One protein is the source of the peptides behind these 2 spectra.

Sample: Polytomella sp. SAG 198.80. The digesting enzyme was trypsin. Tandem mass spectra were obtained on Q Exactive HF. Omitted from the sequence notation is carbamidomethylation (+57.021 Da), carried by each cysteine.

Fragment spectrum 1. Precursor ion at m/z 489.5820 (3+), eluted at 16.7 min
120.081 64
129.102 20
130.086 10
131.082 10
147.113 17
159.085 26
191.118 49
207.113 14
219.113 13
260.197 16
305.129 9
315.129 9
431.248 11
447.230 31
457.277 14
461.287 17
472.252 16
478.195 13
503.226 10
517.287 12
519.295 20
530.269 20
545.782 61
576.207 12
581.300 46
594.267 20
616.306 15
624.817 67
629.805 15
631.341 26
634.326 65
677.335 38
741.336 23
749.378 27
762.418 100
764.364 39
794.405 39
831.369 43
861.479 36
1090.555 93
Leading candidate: AFSAGGDVKDCVLK
Probability: 99%
Peak identities:
| m/z | ion |
|---|---|
| 762.418 | y6 |
| 1090.555 | y10 |
| 624.817 | y12++ |
| 634.326 | y5 |
| 120.081 | imm. F |
| 545.782 | y10++ |
| 191.118 | a2 |
| 581.300 | y11++ |
| 861.479 | y7 |
| 129.102 | y1-H2O |
| 519.295 | y4 |
| 147.113 | y1 |
| 260.197 | y2 |
| 616.306 | y5-H2O |
| 219.113 | b2 |
| 431.248 | y7++ |
| 503.226 | internal VKDC |
| 130.086 | y1-NH3 |

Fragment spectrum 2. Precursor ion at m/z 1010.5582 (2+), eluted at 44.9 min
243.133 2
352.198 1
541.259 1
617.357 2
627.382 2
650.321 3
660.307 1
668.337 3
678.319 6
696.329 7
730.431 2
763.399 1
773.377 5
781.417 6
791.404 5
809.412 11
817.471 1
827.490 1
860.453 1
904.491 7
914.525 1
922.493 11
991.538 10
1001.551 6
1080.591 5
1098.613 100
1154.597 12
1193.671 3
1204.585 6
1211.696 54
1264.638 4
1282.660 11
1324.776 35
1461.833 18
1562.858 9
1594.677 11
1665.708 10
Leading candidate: ESGLATHLLPSSSLPELIR
Probability: 99%
Peak identities:
| m/z | ion |
|---|---|
| 1098.613 | y10 |
| 1211.696 | y11 |
| 1324.776 | y12 |
| 1461.833 | y13 |
| 809.412 | b8 |
| 922.493 | b9 |
| 696.329 | b7 |
| 904.491 | b9-H2O |
| 678.319 | b7-H2O |
| 1001.551 | y9 |
| 781.417 | a8 |
| 791.404 | b8-H2O |
| 1080.591 | y10-H2O |
| 1193.671 | y11-H2O |
| 668.337 | a7 |
| 627.382 | y5 |
| 243.133 | internal EL |
| 817.471 | y15++ |
| 352.198 | internal THL |
| 914.525 | y8 |
| 827.490 | y7 |
| 541.259 | b6-H2O |

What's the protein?
3-hydroxyisobutyryl-CoA hydrolase (PPAR00522_LOCUS14719, A0A7S0YNW8, Polytomella parva).

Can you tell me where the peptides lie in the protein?
AFSAGGDVKDCVLK (62-75), ESGLATHLLPSSSLPELIR (179-197).

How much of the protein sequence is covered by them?
Of 419 residues, they cover 33 (8%).